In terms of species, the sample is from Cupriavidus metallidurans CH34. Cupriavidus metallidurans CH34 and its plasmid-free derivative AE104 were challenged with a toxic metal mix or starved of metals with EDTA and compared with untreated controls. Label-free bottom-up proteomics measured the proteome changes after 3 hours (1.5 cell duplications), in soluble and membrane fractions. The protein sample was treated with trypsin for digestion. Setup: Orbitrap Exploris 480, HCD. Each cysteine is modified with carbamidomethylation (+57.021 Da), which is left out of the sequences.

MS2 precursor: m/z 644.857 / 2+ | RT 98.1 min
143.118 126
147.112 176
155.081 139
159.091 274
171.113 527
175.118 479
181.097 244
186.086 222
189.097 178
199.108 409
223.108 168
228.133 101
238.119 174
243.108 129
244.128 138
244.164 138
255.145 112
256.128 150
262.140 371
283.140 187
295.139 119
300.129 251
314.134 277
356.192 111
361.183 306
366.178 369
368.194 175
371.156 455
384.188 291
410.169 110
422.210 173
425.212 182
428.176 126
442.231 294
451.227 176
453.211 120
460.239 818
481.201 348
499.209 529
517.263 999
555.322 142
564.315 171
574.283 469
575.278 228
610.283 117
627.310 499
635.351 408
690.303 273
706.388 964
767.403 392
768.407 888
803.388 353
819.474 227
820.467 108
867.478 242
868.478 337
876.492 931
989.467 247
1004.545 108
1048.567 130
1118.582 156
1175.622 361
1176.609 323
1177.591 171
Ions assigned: y6 (706.388); y8 (876.492); b2 (171.113); y1 (175.118); y5 (635.351); y12 (1175.622); int(GGGQ) (300.129); y7 (819.474); y3 (451.227); y4 (564.315); y11 (1118.582); int(GGQ) (243.108); a2 (143.118); b6-17 (453.211); int(GQGI) (356.192); y9 (1004.545); b10-18 (820.467); b3 (228.133)
Peptide candidates:
1. IGGGQGIAAIFER, 99%
Matched intensity: 29% | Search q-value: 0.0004 | Termini: one end was not made by the enzyme